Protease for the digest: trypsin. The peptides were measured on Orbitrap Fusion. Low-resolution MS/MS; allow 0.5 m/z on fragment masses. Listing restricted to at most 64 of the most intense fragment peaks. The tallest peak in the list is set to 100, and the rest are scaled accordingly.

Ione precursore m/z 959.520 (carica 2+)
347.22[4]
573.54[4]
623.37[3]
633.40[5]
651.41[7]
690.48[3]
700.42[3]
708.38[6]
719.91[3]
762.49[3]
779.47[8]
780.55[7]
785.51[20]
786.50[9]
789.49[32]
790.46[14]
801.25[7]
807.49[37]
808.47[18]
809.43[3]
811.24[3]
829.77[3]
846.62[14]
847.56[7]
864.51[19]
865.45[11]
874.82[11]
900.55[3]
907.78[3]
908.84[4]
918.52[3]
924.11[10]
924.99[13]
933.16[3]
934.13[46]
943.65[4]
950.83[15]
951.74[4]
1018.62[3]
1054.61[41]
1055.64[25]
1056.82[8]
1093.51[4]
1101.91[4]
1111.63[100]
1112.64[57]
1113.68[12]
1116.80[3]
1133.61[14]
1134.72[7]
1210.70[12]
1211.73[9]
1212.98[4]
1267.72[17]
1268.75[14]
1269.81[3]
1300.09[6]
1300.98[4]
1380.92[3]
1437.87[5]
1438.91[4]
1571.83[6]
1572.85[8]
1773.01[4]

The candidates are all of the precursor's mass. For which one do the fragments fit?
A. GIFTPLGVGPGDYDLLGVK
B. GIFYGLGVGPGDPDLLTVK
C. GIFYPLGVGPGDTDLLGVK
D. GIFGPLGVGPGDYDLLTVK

B

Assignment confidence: 99%
Assigned peaks:
ion	m/z
y3+	347.22
y5+	573.54
y7+	785.51
y8+	900.55
y10+	1054.61
y11+	1111.63
y12+	1210.70
y13+	1267.72
y14+	1380.92
y15+	1437.87
y17++	874.82
b6+	651.41
b7+	708.38
b8+	807.49
b9+	864.51
b11+	1018.62
b12+	1133.61
b16+	1571.83
b6-H2O+	633.40
b7-H2O+	690.48
b8-H2O+	789.49
b9-H2O+	846.62
b10-H2O+	943.65
a6+	623.37
a8+	779.47
p-H2O++	950.83
y7+ M+1	786.50
b8-H2O+ M+1	790.46
b8+ M+1	808.47
b9-H2O+ M+1	847.56
b9+ M+1	865.45
y10+ M+1	1055.64
y11+ M+1	1112.64
b12+ M+1	1134.72
y12+ M+1	1211.73
y13+ M+1	1268.75
y15+ M+1	1438.91